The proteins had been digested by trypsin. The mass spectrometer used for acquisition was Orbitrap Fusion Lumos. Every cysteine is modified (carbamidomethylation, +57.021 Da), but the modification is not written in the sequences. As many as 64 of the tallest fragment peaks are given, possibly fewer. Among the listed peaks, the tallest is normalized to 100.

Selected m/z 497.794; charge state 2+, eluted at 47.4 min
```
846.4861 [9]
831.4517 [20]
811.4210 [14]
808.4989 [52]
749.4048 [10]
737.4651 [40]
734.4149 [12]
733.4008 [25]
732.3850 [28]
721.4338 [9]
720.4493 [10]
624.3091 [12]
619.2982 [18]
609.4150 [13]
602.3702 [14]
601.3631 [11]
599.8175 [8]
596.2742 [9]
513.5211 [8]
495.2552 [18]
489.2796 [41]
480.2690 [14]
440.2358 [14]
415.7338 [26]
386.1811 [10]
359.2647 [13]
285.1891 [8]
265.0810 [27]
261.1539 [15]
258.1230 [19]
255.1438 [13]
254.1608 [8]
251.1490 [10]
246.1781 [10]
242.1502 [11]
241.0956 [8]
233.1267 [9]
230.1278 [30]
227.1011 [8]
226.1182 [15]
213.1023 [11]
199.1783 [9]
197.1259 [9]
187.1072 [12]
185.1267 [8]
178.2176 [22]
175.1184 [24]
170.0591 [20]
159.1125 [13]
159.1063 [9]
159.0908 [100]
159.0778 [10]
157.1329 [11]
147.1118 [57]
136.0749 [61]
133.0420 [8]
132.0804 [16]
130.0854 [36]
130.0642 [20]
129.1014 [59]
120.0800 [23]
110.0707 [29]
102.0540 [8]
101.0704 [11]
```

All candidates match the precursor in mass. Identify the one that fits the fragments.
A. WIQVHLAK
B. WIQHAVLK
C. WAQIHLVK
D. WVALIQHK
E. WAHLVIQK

Select C (WAQIHLVK).

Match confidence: 99%
Annotation:
101.0704: Q immonium
110.0707: H immonium
129.1014: y1-18
130.0854: y1-17
147.1118: y1
159.0908: W immonium
230.1278: a2
242.1502: internal-QI
246.1781: y2
251.1490: internal-IH
258.1230: b2
359.2647: y3
386.1811: b3
415.7338: b7-18^2+
489.2796: prec-17^2+
609.4150: y5
619.2982: b5-17
720.4493: y6-17
732.3850: b6-17
737.4651: y6
749.4048: b6
808.4989: y7
831.4517: b7-17